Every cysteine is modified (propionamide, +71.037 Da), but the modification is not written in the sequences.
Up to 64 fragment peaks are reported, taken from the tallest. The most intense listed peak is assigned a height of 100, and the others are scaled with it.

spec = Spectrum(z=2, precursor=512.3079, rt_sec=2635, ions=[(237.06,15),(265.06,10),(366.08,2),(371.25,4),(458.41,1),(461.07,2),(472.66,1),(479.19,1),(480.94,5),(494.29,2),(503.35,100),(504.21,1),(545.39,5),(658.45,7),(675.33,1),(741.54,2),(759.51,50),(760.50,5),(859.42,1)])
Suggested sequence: TYTLSIVVK (confidence 99%)
Molecular formula: C48H82N10O14 | Precursor mass error: +0.0 ppm | Bond coverage: 3 of 8 | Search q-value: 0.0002 | Neutral mass: 1022.601 Da
Ion assignments:
237.06 a2
265.06 b2
371.25 y7-H2O 2+
461.07 b4-H2O
503.35 precursor-H2O 2+
545.39 y5
658.45 y6
759.51 y7

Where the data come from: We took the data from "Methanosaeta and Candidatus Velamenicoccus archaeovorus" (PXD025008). The sample: run type: fraction series; organism: Methanosaeta and Candidatus Velamenicoccus archaeovorus (enrichment culture); material: cells; medium: methanogenic medium with limonene as carbon source; extract: 10 000 S pellet (10kS cells); fraction: gel slice 02. The proteins had been digested by trypsin. Fragmentation was carried out by CID, with LTQ Orbitrap Velos as the instrument. Expect fragment mass errors of up to 0.5 m/z.